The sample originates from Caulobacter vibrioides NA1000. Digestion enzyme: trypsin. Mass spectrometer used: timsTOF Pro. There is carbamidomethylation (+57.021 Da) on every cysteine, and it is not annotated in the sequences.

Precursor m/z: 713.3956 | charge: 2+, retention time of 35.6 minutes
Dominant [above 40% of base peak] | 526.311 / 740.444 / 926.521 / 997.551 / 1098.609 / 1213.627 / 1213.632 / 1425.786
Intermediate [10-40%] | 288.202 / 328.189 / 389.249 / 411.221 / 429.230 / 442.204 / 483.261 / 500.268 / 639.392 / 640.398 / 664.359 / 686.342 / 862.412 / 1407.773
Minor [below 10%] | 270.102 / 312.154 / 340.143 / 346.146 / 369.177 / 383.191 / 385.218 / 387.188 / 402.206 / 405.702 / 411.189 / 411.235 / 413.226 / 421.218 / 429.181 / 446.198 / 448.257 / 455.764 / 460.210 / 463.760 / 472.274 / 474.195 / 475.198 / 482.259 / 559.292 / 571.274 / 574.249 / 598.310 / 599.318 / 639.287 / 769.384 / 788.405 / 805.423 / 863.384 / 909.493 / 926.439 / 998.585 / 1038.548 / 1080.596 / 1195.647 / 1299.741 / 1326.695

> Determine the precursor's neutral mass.
1424.777 Da, where the mass equals 2 times (m/z − 1.00728).

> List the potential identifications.
VIDTAWTIHTLR 99%

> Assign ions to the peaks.
288.202: y2, 328.189: b3, 389.249: y3, 411.221: b4-H2O, 429.230: b4, 463.760: y7^2, 472.274: a5, 474.195: int(DTAW), 482.259: b5-H2O, 500.268: b5, 526.311: y4, 598.310: y10-H2O^2, 639.392: y5, 686.342: b6, 740.444: y6, 769.384: b7-H2O, 909.493: y7-NH3, 926.521: y7, 997.551: y8, 1080.596: y9-H2O, 1098.609: y9, 1213.632: y10, 1326.695: y11, 1425.786: precursor

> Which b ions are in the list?
b3, b4, b5 and b6.

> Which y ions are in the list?
y2, y3, y4, y5, y6, y7, y8, y9, y10 and y11.